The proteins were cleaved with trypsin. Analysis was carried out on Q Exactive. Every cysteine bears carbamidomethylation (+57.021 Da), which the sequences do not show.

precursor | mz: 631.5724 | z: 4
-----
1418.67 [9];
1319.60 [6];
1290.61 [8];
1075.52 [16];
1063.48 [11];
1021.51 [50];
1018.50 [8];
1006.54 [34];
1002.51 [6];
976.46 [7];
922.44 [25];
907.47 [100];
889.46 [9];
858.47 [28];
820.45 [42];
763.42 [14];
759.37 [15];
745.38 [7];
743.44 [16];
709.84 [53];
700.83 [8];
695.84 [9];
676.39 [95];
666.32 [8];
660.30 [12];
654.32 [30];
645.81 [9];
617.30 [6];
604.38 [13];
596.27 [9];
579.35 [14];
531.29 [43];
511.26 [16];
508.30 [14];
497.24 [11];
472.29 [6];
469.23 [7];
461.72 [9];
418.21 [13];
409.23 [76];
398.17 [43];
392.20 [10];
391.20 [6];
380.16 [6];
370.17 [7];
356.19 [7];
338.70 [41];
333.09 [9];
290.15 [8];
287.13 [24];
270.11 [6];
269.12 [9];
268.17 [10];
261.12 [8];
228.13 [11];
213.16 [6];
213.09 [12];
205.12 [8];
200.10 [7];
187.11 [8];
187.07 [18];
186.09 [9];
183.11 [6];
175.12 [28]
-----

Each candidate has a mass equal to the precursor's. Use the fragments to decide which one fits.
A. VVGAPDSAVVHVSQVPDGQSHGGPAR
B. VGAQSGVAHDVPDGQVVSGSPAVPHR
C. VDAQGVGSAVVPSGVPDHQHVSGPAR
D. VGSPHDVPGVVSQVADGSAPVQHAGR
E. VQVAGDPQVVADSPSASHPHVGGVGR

Answer: B (VGAQSGVAHDVPDGQVVSGSPAVPHR).

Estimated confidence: confident
Ions assigned: 907.47 -> y9, 676.39 -> y6, 409.23 -> y3, 709.84 -> b15(2+), 1021.51 -> b11, 398.17 -> PDGQ internal, 820.45 -> y8, 338.70 -> y6(2+), 1006.54 -> y10, 175.12 -> y1, 922.44 -> b10, 287.13 -> AQS internal, 511.26 -> b11(2+), 759.37 -> b16(2+), 508.30 -> y4, 763.42 -> y7, 213.09 -> PD internal, 228.13 -> b3, 497.24 -> PDGQV internal, 392.20 -> y3-NH3, 268.17 -> PAV internal, 461.72 -> b10(2+), 269.12 -> AQS-H2O internal, 186.09 -> GQ internal, 1418.67 -> b15, 645.81 -> b14(2+), 889.46 -> y9-H2O, 700.83 -> b15-H2O(2+), 205.12 -> y3(2+), 187.11 -> VS internal, 1290.61 -> b14, 200.10 -> AQ internal, 356.19 -> b4, 270.11 -> PDG internal, 617.30 -> b13(2+)